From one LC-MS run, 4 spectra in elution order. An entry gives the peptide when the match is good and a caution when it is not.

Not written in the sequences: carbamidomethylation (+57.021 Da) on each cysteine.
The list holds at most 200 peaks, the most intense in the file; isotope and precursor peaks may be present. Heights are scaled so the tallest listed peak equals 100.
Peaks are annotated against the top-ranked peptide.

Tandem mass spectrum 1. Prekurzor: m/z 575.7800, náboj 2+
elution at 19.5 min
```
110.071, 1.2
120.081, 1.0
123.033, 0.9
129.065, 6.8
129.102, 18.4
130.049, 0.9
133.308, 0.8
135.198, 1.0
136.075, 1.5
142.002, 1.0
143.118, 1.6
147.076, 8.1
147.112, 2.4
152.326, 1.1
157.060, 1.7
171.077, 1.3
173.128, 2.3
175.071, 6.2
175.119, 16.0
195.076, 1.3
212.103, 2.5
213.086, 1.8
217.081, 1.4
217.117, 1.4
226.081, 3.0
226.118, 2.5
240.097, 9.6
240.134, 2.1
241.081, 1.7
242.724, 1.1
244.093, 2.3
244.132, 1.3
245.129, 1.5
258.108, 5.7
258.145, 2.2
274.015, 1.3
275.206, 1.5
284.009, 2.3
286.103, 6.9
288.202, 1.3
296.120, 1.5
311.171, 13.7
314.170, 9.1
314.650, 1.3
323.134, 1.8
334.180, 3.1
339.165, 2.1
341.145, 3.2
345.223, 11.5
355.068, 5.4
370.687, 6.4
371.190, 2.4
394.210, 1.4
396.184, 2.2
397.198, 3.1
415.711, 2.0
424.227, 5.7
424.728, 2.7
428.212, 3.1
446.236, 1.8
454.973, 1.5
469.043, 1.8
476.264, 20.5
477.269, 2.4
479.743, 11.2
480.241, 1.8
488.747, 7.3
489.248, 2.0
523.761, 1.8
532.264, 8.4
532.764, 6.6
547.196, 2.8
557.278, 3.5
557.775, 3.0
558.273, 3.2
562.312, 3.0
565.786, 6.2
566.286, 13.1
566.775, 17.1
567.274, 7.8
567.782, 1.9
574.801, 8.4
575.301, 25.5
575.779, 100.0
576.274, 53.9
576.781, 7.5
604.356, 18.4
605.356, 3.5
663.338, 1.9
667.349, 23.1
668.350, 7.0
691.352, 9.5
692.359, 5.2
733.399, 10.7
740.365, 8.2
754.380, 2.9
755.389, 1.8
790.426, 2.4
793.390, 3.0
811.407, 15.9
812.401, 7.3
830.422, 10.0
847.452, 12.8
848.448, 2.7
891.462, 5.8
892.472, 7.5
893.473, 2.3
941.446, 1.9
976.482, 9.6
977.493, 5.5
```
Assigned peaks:
| m/z | ion |
|---|---|
| 175.119 | y1 +R |
| 288.202 | y2 +I |
| 345.223 | y3 +G |
| 476.264 | y4 +M |
| 604.356 | y5 +K |
| 733.399 | y6 +E |
| 847.452 | y7 +N |
| 424.227 | y7^2 |
| 976.482 | y8 +E |
| 488.747 | y8^2 |
| 532.264 | y9^2 +S |
| 175.071 | b2 +SS |
| 547.196 | b5 +ENE |
| 830.422 | y7-NH3 |
| 415.711 | y7-NH3^2 |
| 479.743 | y8-H2O^2 |
| 157.060 | b2-H2O |
| 286.103 | b3-H2O |
| 147.076 | a2 |
| 566.775 | prec-H2O^2 |
| 575.779 | prec^2 |
| 217.081 | internal-SE |
| 226.081 | internal-EN-H2O |
| 240.134 | internal-EK-H2O |
| 244.093 | internal-EN |
| 258.145 | internal-EK |
| 424.728 | y7^2 M+1 |
| 477.269 | y4 M+1 |
| 480.241 | y8-H2O^2 M+1 |
| 489.248 | y8^2 M+1 |
| 532.764 | y9^2 M+1 |
| 567.274 | prec-H2O^2 M+1 |
| 605.356 | y5 M+1 |
| 848.448 | y7 M+1 |
| 977.493 | y8 M+1 |
Proposed sequence: SSENEKMGIR
Estimated probability: 0.99
Source protein: Calcium-binding and coiled-coil domain-containing protein 2 (CALCOCO2, Q13137); Organism: Homo sapiens

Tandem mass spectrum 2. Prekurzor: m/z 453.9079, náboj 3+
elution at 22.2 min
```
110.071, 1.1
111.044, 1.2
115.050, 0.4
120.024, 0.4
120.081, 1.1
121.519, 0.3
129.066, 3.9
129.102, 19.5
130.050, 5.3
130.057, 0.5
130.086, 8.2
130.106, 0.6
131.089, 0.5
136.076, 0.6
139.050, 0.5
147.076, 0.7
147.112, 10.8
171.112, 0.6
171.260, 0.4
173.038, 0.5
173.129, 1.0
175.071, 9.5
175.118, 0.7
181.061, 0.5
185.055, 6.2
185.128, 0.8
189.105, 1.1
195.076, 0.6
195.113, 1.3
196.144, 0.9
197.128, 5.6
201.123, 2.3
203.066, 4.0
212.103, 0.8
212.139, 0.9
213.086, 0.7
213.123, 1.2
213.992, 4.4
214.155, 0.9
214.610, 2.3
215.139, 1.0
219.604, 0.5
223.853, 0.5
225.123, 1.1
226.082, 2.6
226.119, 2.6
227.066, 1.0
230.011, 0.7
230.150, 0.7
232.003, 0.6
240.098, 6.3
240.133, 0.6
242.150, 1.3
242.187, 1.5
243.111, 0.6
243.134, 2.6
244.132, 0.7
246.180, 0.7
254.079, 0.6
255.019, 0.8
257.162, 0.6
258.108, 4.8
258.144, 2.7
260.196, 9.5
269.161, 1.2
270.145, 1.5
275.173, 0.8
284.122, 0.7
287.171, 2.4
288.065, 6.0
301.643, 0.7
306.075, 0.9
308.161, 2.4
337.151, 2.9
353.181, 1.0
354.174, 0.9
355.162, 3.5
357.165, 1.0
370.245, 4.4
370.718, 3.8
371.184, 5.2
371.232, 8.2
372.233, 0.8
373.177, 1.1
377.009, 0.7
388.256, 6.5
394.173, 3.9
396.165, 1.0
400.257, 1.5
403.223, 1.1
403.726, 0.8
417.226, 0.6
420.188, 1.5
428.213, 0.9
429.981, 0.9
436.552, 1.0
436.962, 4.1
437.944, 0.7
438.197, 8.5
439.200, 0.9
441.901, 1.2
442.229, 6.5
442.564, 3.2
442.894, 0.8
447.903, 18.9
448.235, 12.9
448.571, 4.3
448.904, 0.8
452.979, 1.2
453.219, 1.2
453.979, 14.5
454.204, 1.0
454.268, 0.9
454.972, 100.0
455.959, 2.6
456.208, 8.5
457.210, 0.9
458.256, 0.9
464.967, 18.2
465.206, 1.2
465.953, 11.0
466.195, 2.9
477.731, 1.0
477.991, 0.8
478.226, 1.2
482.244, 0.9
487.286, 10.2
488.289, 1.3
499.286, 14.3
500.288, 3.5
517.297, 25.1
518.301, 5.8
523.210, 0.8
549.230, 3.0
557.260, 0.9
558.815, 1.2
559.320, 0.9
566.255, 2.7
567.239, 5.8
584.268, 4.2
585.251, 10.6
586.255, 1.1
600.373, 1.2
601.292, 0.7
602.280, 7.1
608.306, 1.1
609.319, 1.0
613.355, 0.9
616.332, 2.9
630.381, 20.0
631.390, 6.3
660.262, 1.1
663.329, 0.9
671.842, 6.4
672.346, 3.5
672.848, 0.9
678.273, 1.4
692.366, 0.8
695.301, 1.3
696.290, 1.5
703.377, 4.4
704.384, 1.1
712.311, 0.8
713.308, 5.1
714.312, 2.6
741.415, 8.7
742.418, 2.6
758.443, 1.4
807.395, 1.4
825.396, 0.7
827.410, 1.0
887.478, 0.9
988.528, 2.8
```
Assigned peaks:
| m/z | ion |
|---|---|
| 147.112 | y1 +K |
| 260.196 | y2 +L |
| 388.256 | y3 +Q |
| 517.297 | y4 +E |
| 630.381 | y5 +L |
| 758.443 | y6 +Q |
| 887.478 | y7 +E |
| 988.528 | y8 +T |
| 558.815 | y9^2 +K |
| 616.332 | y10^2 +D |
| 602.280 | b5 |
| 301.643 | b5^2 |
| 129.102 | y1-H2O |
| 130.086 | y1-NH3 |
| 242.187 | y2-H2O |
| 370.245 | y3-H2O |
| 371.232 | y3-NH3 |
| 499.286 | y4-H2O |
| 613.355 | y5-NH3 |
| 741.415 | y6-NH3 |
| 370.718 | y6-H2O^2 |
| 226.082 | b2-H2O |
| 227.066 | b2-NH3 |
| 354.174 | b3-H2O |
| 355.162 | b3-NH3 |
| 456.208 | b4-NH3 |
| 584.268 | b5-H2O |
| 585.251 | b5-NH3 |
| 713.308 | b6-NH3 |
| 477.731 | b8-H2O^2 |
| 478.226 | b8-NH3^2 |
| 447.903 | prec-H2O^3 |
| 212.139 | internal-KT-H2O |
| 214.155 | internal-QL-CO |
| 215.139 | internal-LE-CO |
| 225.123 | internal-LE-H2O |
| 230.150 | internal-KT |
| 240.098 | internal-EQ-H2O |
| 242.150 | internal-QL |
| 243.134 | internal-LE |
| 258.108 | internal-EQ |
| 131.089 | y1-NH3 M+1 |
| 372.233 | y3-NH3 M+1 |
| 448.235 | prec-H2O^3 M+1 |
| 448.571 | prec-H2O^3 M+2 |
| 448.904 | prec-H2O^3 M+3 |
| 457.210 | b4-NH3 M+1 |
| 500.288 | y4-H2O M+1 |
| 518.301 | y4 M+1 |
| 559.320 | y9^2 M+1 |
| 586.255 | b5-NH3 M+1 |
| 631.390 | y5 M+1 |
| 714.312 | b6-NH3 M+1 |
| 742.418 | y6-NH3 M+1 |
Proposed sequence: QDKTEQLEQLK
Estimated probability: 0.99
Source protein: Calcium-binding and coiled-coil domain-containing protein 2 (CALCOCO2, Q13137); Organism: Homo sapiens

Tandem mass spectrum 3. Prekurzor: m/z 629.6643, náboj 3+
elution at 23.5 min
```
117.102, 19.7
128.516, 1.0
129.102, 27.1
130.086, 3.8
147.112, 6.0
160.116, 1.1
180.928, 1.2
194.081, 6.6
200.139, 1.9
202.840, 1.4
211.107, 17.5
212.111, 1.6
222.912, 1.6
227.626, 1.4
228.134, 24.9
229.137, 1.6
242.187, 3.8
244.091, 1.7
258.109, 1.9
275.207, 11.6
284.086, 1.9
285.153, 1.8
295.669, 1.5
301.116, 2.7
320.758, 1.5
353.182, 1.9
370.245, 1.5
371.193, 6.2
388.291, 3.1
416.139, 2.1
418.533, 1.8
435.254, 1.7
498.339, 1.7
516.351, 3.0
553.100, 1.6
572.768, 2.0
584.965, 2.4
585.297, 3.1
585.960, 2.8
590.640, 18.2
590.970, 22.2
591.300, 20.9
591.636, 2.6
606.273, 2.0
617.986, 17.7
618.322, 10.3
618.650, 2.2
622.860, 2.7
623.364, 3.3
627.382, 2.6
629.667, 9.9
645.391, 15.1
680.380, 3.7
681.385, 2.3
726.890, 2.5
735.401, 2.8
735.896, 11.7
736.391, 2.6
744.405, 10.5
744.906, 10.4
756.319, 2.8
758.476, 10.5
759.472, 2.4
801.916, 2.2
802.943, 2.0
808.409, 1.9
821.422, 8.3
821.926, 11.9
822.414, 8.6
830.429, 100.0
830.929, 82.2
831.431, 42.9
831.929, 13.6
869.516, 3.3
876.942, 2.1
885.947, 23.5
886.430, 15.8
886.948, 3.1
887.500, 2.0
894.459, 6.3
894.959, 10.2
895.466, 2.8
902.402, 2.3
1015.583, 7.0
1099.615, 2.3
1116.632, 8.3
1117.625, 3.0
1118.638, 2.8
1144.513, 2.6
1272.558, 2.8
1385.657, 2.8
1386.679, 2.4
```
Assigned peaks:
| m/z | ion |
|---|---|
| 147.112 | y1 +K |
| 275.207 | y2 +K |
| 388.291 | y3 +L |
| 516.351 | y4 +Q |
| 645.391 | y5 +E |
| 758.476 | y6 +L |
| 1015.583 | y8 +EQ |
| 1116.632 | y9 +T |
| 622.860 | y10^2 +K |
| 680.380 | y11^2 +D |
| 744.405 | y12^2 +Q |
| 801.916 | y13^2 +D |
| 830.429 | y14^2 +G |
| 894.459 | y15^2 +Q |
| 228.134 | b2 +VQ |
| 285.153 | b3 +G |
| 129.102 | y1-H2O |
| 130.086 | y1-NH3 |
| 498.339 | y4-H2O |
| 627.382 | y5-H2O |
| 869.516 | y7-NH3 |
| 435.254 | y7-NH3^2 |
| 735.401 | y12-H2O^2 |
| 735.896 | y12-NH3^2 |
| 821.422 | y14-H2O^2 |
| 821.926 | y14-NH3^2 |
| 885.947 | y15-NH3^2 |
| 211.107 | b2-NH3 |
| 200.139 | a2 |
| 629.667 | prec^3 |
| 242.187 | internal-LK |
| 244.091 | internal-DQ |
| 258.109 | internal-EQ |
| 301.116 | internal-QGD |
| 353.182 | internal-EQL-H2O |
| 370.245 | internal-QLK |
| 371.193 | internal-EQL |
| 416.139 | internal-GDQD |
| 212.111 | b2-NH3 M+1 |
| 229.137 | b2 M+1 |
| 623.364 | y10^2 M+1 |
| 736.391 | y12-NH3^2 M+1 |
| 744.906 | y12^2 M+1 |
| 830.929 | y14^2 M+1 |
| 831.431 | y14^2 M+2 |
| 831.929 | y14^2 M+3 |
| 894.959 | y15^2 M+1 |
| 895.466 | y15^2 M+2 |
Proposed sequence: VQGDQDKTEQLEQLKK
Estimated probability: 0.99
Source protein: Calcium-binding and coiled-coil domain-containing protein 2 (CALCOCO2, Q13137); Organism: Homo sapiens

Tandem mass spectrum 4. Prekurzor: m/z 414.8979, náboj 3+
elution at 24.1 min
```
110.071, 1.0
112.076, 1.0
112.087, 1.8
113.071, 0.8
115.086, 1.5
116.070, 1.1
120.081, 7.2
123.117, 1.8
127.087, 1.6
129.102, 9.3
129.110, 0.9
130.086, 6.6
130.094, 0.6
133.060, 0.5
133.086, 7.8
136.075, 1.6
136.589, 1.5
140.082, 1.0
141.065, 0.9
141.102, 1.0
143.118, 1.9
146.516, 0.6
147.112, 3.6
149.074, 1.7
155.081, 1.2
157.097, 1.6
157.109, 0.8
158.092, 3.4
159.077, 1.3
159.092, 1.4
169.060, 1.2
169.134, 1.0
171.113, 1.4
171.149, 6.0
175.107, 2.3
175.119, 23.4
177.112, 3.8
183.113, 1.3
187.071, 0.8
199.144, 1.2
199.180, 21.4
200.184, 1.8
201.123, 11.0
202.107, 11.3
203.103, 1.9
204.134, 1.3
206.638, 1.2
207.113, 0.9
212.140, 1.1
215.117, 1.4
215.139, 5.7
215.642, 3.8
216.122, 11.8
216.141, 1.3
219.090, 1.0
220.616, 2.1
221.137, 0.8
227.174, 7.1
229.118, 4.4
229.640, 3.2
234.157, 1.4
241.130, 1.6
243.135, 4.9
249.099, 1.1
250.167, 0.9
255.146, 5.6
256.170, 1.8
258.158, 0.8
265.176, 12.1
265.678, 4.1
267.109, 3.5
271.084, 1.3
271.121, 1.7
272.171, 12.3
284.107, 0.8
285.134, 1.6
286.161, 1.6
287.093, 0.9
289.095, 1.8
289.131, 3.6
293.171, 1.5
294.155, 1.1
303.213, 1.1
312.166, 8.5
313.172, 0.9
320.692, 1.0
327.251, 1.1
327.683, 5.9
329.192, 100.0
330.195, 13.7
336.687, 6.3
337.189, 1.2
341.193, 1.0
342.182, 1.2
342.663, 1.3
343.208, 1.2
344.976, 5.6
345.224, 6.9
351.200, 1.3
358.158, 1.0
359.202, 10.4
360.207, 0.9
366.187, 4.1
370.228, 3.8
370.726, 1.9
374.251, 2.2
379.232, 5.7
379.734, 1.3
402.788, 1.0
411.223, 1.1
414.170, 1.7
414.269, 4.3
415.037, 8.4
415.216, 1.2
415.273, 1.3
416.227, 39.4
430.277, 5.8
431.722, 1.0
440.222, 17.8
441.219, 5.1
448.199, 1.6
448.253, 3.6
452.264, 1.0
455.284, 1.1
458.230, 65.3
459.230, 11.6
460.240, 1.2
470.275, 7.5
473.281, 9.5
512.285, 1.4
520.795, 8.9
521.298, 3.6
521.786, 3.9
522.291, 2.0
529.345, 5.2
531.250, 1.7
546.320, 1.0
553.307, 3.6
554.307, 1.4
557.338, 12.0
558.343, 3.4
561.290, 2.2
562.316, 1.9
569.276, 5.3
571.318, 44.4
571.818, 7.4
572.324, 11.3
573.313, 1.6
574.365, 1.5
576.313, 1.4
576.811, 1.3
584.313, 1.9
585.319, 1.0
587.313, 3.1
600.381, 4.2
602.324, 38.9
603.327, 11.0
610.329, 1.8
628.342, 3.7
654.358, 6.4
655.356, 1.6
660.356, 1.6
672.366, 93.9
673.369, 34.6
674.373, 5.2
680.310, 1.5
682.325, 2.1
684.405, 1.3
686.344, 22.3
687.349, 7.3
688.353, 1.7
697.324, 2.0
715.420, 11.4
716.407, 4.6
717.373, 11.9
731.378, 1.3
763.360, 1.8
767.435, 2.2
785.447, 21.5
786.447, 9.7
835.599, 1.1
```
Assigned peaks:
| m/z | ion |
|---|---|
| 175.119 | y1 +R |
| 329.192 | y3 +PG |
| 458.230 | y4 +Q(+0.98) |
| 686.344 | y6 +EV |
| 521.786 | y9^2 +EKV |
| 571.318 | y10^2 +V |
| 201.123 | b2 +TV |
| 557.338 | b5 +EKV |
| 785.447 | b7 +EV |
| 157.109 | y1-H2O |
| 158.092 | y1-NH3 |
| 215.117 | y2-NH3 |
| 312.166 | y3-NH3 |
| 440.222 | y4-H2O |
| 448.253 | y8-H2O^2 |
| 562.316 | y10-H2O^2 |
| 183.113 | b2-H2O |
| 767.435 | b7-H2O |
| 358.158 | internal-EVQ(+0.98) |
| 112.087 | R-NH3 immonium |
| 313.172 | y3-NH3 M+1 |
| 330.195 | y3 M+1 |
| 459.230 | y4 M+1 |
| 522.291 | y9^2 M+1 |
| 558.343 | b5 M+1 |
| 571.818 | y10^2 M+1 |
| 687.349 | y6 M+1 |
| 688.353 | y6 M+2 |
| 786.447 | b7 M+1 |
Proposed sequence: TVEKVEVQ(+0.98)PGR
Estimated probability: 0.80
Runners-up: something unlisted (0.20)

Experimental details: Sample from Homo sapiens. Fragmentation was done with HCD.